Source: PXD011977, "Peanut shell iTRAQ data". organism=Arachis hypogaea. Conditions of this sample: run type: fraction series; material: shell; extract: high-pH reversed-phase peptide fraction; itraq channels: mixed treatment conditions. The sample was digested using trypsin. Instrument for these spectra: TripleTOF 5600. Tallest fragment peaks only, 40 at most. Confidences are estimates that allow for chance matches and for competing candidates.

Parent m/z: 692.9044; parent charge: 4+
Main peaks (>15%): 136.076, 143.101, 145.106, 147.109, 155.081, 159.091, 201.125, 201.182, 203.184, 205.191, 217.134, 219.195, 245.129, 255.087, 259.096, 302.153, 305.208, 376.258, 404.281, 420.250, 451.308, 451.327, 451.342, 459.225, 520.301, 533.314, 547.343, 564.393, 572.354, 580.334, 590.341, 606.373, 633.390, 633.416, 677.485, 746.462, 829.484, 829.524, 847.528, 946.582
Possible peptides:
- [iTRAQ8plex]-ASGLLTVSTGPFVDEAIELLK[iTRAQ8plex]: 90%
Modified residues: an iTRAQ 8-plex tag on the N-terminus and an iTRAQ 8-plex tag on K21; Chemical formula: C112[13C]14H210N28[15N]2O38; Calculated mass: 2767.5833 Da; Precursor error: +1.9 ppm; Share of listed intensity explained: 38%; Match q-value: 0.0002; Neutral mass: 2767.588 Da; Residues whose order the peaks leave open: A1-G3, S8-E18
Marked peaks:
451.308 y5-18(2+)
451.327 y1
459.225 int(PFVD)
520.301 b3
564.393 y2
633.390 b4
677.485 y3
746.462 b5
829.524 b6-18
847.528 b6
946.582 b7